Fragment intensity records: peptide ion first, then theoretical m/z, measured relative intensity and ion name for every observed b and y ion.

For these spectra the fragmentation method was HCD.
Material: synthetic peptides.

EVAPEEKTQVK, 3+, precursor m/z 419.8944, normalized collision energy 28
147.1128	58	y1
229.1183	16	b2
246.1812	30	y2
302.1949	5	y5++
366.7162	13	y6++
374.2398	8	y3
431.2375	46	y7++
475.2875	34	y4
479.7638	999	y8++
515.2824	422	y9++
556.2852	2	b10++
564.8166	5	y10++
603.3824	24	y5
732.4250	73	y6
861.4677	57	y7
884.4360	7	b8
958.5204	9	y8

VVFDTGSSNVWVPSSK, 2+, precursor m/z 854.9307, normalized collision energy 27
147.1128	14	y1
199.1441	164	b2
234.1448	35	y2
321.1768	33	y3
346.2125	14	b3
418.2296	999	y4
461.2395	22	b4
517.2980	136	y5
562.2871	26	b5
624.8146	18	y12++
703.3774	108	y6
755.8622	33	y14++
802.4457	28	y7
907.4156	39	b9
916.4887	37	y8
1003.5208	73	y9
1006.4840	83	b10
1090.5527	72	y10
1147.5742	153	y11
1248.6219	91	y12
1291.6317	71	b12
1363.6488	102	y13
1510.7173	129	y14

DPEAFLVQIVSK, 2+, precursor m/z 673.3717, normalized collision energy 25
147.1128	55	y1
213.0870	323	b2
234.1448	330	y2
333.2133	193	y3
342.1296	763	b3
393.7578	6	y7++
413.1667	836	b4
446.2973	170	y4
467.2920	18	y8++
502.8106	4	y9++
560.2351	490	b5
567.3319	17	y10++
574.3559	381	y5
615.8583	231	y11++
673.3192	310	b6
673.4243	603	y6
772.3876	200	b7
786.5084	680	y7
900.4462	71	b8
933.5768	999	y8
1004.6139	465	y9
1013.5302	86	b9
1112.5986	71	b10
1133.6565	150	y10
1199.6306	12	b11
1230.7092	2	y11

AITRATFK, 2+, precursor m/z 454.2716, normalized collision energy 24
147.1128	746	y1
185.1284	313	b2
294.1812	273	y2
307.6847	27	b6++
362.2110	152	y6++
395.2289	82	y3
418.7531	169	y7++
442.2773	59	b4
466.2660	52	y4
513.3143	64	b5
614.3621	452	b6
622.3671	70	y5
723.4148	999	y6
761.4304	925	b7
836.4988	37	y7

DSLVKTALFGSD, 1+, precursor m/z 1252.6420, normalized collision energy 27
316.1503	625	b3
415.2187	640	b4
644.3614	547	b6
715.3985	685	b7
828.4825	810	b8
838.4305	999	y8
975.5510	890	b9
1032.5724	370	b10
1119.6045	351	b11
1137.6150	476	y11

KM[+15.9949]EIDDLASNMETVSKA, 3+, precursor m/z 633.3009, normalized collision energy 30
218.1499	223	y2
276.1376	42	b2
305.1819	390	y3
374.6627	129	b6++
383.1942	72	y7++
404.2504	173	y4
431.2048	124	b7++
466.7233	126	b8++
505.2980	375	y5
510.2393	90	b9++
518.2643	85	b4
634.3406	395	y6
748.3182	999	b6
765.3811	261	y7
861.4022	646	b7
879.4241	201	y8
932.4393	324	b8
966.4561	308	y9
1019.4714	112	b9
1037.4932	152	y10
1133.5143	92	b10

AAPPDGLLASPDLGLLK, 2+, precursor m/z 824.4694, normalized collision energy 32
147.1128	233	y1
240.1343	999	b3
260.1969	337	y2
337.1870	145	b4
373.2809	75	y3
430.3024	133	y4
452.2140	117	b5
543.3865	481	y5
622.3195	209	b7
704.9059	281	y14++
735.4036	225	b8
753.4323	790	y15++
755.4662	747	y7
806.4407	115	b9
842.4982	610	y8
893.4727	93	b10
913.5353	987	y9
1026.6194	685	y10
1105.5524	68	b12
1139.7035	89	y11
1196.7249	256	y12
1311.7518	139	y13
1408.8046	565	y14

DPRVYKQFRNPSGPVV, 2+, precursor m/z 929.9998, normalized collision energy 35
217.1547	1	y2
314.2074	9	y3
369.1881	1	b3
371.2289	5	y4
458.2609	1	y5
555.3137	17	y6
595.8251	10	b9++
614.8435	1	y11++
669.3566	5	y7
696.3751	2	y12++
745.9094	1	y13++
823.9599	7	y14++
825.4577	5	y8
872.4863	999	y15++
972.5261	7	y9
1100.5847	10	y10
1228.6797	6	y11
1391.7430	6	y12
1490.8114	4	y13

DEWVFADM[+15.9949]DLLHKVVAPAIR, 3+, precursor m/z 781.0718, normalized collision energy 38
175.1190	797	y1
245.0768	516	b2
431.1561	575	b3
456.2929	288	y4
495.8140	203	y9++
527.3300	475	y5
530.2245	167	b4
608.8981	133	y11++
626.3984	708	y6
725.4669	854	y7
832.9612	154	y15++
853.5618	879	y8
906.4955	264	y16++
990.6207	999	y9
1103.7048	357	y10

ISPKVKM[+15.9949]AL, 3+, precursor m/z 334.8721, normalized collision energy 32
132.1019	999	y1
201.1234	368	b2
203.1390	397	y2
350.1744	525	y3
353.2200	192	y6++
401.7464	519	y7++
445.2624	173	y8++
478.2694	418	y4
577.3378	509	y5
705.4327	648	y6

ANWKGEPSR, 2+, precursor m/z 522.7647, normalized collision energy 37
175.1190	165	y1
186.0873	119	b2
273.1375	69	y5++
337.1850	92	y6++
359.2037	331	y3
430.2247	67	y7++
488.2463	33	y4
545.2678	999	y5
673.3628	435	y6
859.4421	178	y7